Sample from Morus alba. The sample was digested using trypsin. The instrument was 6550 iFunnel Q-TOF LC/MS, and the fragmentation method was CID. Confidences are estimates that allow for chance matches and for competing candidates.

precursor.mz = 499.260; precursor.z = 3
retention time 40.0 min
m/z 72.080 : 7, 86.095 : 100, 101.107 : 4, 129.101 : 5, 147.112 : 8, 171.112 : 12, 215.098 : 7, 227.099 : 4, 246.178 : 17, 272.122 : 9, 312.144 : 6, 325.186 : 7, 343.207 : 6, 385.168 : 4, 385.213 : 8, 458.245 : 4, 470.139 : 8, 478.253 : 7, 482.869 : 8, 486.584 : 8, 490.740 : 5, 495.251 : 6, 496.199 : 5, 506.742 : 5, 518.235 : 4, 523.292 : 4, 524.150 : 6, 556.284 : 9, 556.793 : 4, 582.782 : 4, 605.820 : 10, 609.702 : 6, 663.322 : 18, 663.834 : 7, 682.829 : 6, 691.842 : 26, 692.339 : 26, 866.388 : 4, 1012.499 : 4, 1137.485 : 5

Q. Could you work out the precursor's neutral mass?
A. Applying (m/z − 1.00728) × 3 yields 1494.758 Da.

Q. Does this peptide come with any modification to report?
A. None.

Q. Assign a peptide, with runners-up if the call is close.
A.
- LGDVVSVHQCPDVK: confident

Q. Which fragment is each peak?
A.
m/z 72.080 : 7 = immonium V, 86.095 : 100 = immonium L/I, 101.107 : 4 = immonium K, 129.101 : 5 = y1-H2O+, 147.112 : 8 = y1+, 171.112 : 12 = b2+, 215.098 : 7 = unassigned, 227.099 : 4 = unassigned, 246.178 : 17 = y2+, 272.122 : 9 = int(GDV), 312.144 : 6 = unassigned, 325.186 : 7 = unassigned, 343.207 : 6 = unassigned, 385.168 : 4 = unassigned, 385.213 : 8 = b4+, 458.245 : 4 = unassigned, 470.139 : 8 = unassigned, 478.253 : 7 = unassigned, 482.869 : 8 = unassigned, 486.584 : 8 = unassigned, 490.740 : 5 = unassigned, 495.251 : 6 = unassigned, 496.199 : 5 = unassigned, 506.742 : 5 = y9++, 518.235 : 4 = unassigned, 523.292 : 4 = unassigned, 524.150 : 6 = unassigned, 556.284 : 9 = y10++, 556.793 : 4 = unassigned, 582.782 : 4 = unassigned, 605.820 : 10 = y11++, 609.702 : 6 = unassigned, 663.322 : 18 = y12++, 663.834 : 7 = unassigned, 682.829 : 6 = y13-H2O++, 691.842 : 26 = y13++, 692.339 : 26 = y13++ isotope, 866.388 : 4 = unassigned, 1012.499 : 4 = y9+, 1137.485 : 5 = unassigned

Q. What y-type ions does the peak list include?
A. y1, y2, y9, y10, y11, y12 and y13.

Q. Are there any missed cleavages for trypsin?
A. No missed sites.